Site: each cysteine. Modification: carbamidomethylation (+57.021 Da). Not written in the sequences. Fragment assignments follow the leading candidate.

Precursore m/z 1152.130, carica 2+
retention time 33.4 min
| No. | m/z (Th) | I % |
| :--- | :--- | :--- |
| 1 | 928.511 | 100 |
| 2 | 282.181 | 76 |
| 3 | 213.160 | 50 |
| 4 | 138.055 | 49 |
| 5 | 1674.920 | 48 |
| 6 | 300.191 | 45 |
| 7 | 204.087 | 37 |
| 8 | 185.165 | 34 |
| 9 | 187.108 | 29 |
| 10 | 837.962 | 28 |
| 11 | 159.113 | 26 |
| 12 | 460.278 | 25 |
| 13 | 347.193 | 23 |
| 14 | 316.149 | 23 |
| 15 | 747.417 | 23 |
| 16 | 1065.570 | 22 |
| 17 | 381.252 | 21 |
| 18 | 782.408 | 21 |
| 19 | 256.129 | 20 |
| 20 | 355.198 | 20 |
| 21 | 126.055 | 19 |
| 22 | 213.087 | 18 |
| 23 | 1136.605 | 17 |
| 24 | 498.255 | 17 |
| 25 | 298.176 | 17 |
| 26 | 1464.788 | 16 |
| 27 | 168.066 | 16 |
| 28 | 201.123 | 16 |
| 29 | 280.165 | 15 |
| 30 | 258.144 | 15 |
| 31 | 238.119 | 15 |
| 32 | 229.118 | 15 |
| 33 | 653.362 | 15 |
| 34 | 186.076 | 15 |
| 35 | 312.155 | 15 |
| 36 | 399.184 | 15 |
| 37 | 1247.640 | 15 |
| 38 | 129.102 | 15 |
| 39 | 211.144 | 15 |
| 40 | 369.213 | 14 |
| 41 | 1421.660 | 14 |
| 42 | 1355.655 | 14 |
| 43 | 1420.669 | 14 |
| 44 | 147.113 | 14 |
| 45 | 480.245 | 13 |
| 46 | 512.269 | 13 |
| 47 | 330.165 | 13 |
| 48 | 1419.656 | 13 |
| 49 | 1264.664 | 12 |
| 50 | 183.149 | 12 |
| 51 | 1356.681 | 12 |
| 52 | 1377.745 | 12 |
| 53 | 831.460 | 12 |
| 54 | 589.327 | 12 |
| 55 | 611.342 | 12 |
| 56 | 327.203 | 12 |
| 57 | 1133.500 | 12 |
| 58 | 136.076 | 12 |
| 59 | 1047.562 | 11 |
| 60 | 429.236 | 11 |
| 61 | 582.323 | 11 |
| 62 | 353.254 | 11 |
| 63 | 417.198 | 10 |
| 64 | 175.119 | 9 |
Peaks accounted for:
* 147.11 = y1
* 347.19 = y3
* 460.28 = y4
* 831.46 = y7
* 928.51 = y8
* 1065.57 = y9
* 1136.61 = y10
* 1264.66 = y11
* 1377.75 = y12
* 1464.79 = y13
* 1674.92 = y15
* 837.96 = y15²⁺
* 213.16 = b2
* 300.19 = b3
* 129.10 = y1-H2O
* 258.14 = y2-H2O
* 330.17 = y3-NH3
* 1047.56 = y9-H2O
* 1247.64 = y11-NH3
* 282.18 = b3-H2O
* 381.25 = b4-H2O
* 611.34 = b6-H2O
* 185.17 = a2
* 159.11 = int SV-CO
* 183.15 = int PL-CO
* 187.11 = int SV
* 201.12 = int LS
* 211.14 = int PL
* 229.12 = int VE
* 280.17 = int PLS-H2O
* 298.18 = int PLS
* 316.15 = int SVE
* 417.20 = int SVET
* 429.24 = int LSVE
* 582.32 = int PNKEL
* 653.36 = int PNKELA
Call: VLSVETPLSIQAHPNKELAEK, probability 99%
Molecular formula: C102H171N27O33
Share of listed intensity explained: 64%
Protein's organism: Homo sapiens
Stretches of unproven order: V1-L2, V4-T6, P7-L8, N15-E17, A19-E20

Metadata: Organism: Homo sapiens. Experimental condition: material: ejaculated spermatozoa. The enzyme used for digestion was trypsin. Precursors were fragmented using HCD.